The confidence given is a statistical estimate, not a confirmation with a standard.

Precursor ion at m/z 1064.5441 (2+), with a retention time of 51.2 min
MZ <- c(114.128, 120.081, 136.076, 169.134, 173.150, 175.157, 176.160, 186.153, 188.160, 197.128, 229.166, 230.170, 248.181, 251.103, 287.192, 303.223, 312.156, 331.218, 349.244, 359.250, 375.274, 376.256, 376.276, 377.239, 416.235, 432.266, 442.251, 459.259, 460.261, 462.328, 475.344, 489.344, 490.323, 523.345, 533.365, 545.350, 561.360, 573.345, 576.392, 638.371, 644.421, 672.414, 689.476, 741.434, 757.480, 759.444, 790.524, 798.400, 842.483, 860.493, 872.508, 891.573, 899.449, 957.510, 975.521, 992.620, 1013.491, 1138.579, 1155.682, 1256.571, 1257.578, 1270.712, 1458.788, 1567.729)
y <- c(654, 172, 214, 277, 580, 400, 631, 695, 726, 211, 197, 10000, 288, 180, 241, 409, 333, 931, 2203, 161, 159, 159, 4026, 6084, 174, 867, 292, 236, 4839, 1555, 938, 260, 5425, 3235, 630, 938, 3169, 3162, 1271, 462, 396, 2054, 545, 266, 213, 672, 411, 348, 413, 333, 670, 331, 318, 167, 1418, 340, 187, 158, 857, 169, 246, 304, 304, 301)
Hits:
- [+229.1629]-FLAPVDENNTC[+57.0215]DFK[+229.1629] - 99%
Mods: a TMT 6/10/11-plex tag on the N-terminus, carbamidomethylation on C11 and a TMT 6/10/11-plex tag on K14
Molecular formula: C89[13C]8H148N20[15N]2O29S
Monoisotopic mass: 2127.0712 Da
Precursor mass error: +1.1 ppm
Intensity explained: 59%
Bonds covered: 11 of 13
Organism: Mus musculus
Precursor neutral mass: 2127.074 Da
Annotated peaks:
immonium F	120.081
internal PV-CO	169.134
internal PV	197.128
whole tag	230.170
internal PVD	312.156
a1	349.244
y1-NH3	359.250
y1	376.276
b1	377.239
a2	462.328
b2	490.323
y2	523.345
a3	533.365
b3	561.360
y3	638.371
b5	757.480
y4	798.400
b6	872.508
y5	899.449
y6	1013.491
y8	1256.571
y8 M+1	1257.578
y11	1567.729

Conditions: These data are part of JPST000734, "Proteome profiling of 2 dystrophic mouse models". organism=Mus musculus. Conditions of this sample: strain: C57BL/6 background; material: tibialis anterior muscle; health: mixed: healthy and Duchenne muscular dystrophy models; multiplexed genotypes: wild type, mdx, mdx52 (3 mice each); fraction: IEF fraction 22. Peptides were generated by digestion with trypsin. The measurements used Q Exactive as the mass spectrometer and HCD for fragmentation.